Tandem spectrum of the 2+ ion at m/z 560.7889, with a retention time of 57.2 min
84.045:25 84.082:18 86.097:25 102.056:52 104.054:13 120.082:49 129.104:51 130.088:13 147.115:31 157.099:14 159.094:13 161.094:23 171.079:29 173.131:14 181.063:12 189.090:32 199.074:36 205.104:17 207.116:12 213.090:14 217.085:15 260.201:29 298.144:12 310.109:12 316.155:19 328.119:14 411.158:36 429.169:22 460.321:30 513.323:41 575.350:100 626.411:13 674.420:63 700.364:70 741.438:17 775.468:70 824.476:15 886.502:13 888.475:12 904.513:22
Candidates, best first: {"ESETVDSLLK": "99%"}
Calculated mass: 1119.5659 Da
Precursor error: -2.4 ppm
Share of listed intensity explained: 62%
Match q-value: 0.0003
Measured neutral mass: 1119.563 Da
Stretches of unproven order: E1-S2, S7-L8
Peaks accounted for: 84.045 [imm(E-H2O)], 84.082 [imm(K-NH3)], 86.097 [imm(L/I)], 102.056 [a1], 129.104 [y1-H2O], 130.088 [y1-NH3], 147.115 [y1], 189.090 [a2], 199.074 [b2-H2O], 217.085 [b2], 260.201 [y2], 298.144 [internal TVD-H2O], 316.155 [internal TVD], 328.119 [b3-H2O], 429.169 [b4-H2O], 460.321 [y4], 575.350 [y5], 674.420 [y6], 775.468 [y7], 886.502 [y8-H2O], 904.513 [y8]

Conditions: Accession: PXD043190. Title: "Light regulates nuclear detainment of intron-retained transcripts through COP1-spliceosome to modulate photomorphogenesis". The sample originates from Arabidopsis thaliana. Sample details: genotype: DCS2 overexpression (YFP tag); treatment: immunoprecipitation bait DCS2 (YFP tag). Digest: trypsin. Note that the data were acquired on Orbitrap Fusion with HCD fragmentation.